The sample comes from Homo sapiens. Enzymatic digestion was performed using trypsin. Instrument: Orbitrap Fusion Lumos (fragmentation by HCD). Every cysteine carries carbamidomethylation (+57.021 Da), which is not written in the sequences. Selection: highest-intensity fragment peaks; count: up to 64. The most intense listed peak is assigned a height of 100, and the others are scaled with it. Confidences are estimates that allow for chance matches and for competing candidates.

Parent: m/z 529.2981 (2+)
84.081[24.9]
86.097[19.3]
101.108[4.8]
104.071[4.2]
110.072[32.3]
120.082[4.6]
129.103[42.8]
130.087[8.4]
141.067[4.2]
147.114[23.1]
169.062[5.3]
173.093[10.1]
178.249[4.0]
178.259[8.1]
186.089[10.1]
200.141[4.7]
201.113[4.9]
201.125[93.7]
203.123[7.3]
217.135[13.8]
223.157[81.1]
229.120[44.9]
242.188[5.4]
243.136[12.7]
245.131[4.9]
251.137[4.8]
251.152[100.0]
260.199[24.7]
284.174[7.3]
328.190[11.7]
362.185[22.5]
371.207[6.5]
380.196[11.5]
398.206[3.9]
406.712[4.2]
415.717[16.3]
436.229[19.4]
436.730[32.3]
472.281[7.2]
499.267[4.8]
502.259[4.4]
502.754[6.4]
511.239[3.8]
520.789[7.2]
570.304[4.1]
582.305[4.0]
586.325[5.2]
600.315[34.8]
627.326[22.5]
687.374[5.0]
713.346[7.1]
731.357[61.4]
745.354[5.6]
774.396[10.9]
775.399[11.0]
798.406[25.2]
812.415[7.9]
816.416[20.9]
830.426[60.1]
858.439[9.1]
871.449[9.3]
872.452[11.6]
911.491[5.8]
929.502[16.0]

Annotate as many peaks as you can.
147.114 [y1] | 260.199 [y2] | 687.374 [y6] | 816.416 [y7] | 929.502 [y8] | 242.188 [b2] | 472.281 [b4] | 586.325 [b5] | 798.406 [b7] | 911.491 [b8] | 129.103 [y1-H2O] | 130.087 [y1-NH3] | 101.108 [a1] | 520.789 [parent-NH3++] | 84.081 [imm K-NH3] | 86.097 [imm L/I]

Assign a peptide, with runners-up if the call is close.
KLETNPDIK
Chance of being right: 99%
Next best: none found